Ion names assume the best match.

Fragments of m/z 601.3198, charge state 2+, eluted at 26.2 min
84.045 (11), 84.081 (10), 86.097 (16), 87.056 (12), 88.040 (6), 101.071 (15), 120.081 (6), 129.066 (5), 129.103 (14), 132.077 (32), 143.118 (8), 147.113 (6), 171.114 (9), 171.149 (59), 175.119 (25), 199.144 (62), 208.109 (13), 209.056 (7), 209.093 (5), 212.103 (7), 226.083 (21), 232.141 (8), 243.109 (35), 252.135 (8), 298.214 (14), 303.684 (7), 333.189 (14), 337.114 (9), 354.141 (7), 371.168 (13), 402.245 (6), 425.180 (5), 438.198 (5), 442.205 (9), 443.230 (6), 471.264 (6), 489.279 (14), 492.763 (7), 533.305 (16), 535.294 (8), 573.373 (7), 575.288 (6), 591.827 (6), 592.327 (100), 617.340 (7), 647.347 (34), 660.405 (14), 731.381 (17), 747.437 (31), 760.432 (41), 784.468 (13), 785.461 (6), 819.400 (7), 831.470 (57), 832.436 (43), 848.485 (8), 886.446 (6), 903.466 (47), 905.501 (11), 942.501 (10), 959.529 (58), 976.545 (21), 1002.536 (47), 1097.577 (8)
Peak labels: 84.045 = immonium Q-NH3, 86.097 = immonium L/I, 87.056 = a1, 101.071 = immonium Q, 175.119 = y1, 226.083 = b2-NH3, 243.109 = b2, 333.189 = y3, 354.141 = b3-NH3, 371.168 = b3, 425.180 = b4-NH3, 442.205 = b4, 471.264 = y9-H2O++, 533.305 = y5, 535.294 = y10-H2O++, 647.347 = y6, 760.432 = y7, 831.470 = y8, 942.501 = y9-NH3, 959.529 = y9
Match: NQQALNSLSAR, probability 99%
Monoisotopic mass: 1200.6211 Da; Share of listed intensity explained: 36%; Bond coverage: 7 of 10; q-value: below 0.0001; Order taken from the database: N1-Q2, S7-L8, S9-A10

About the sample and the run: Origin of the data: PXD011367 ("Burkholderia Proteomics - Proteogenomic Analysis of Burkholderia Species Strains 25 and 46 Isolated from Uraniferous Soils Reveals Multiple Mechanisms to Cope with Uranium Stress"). The biological source of the sample is Burkholderia sp. H5.7(2011). Digest: trypsin. Spectrometer: Q Exactive.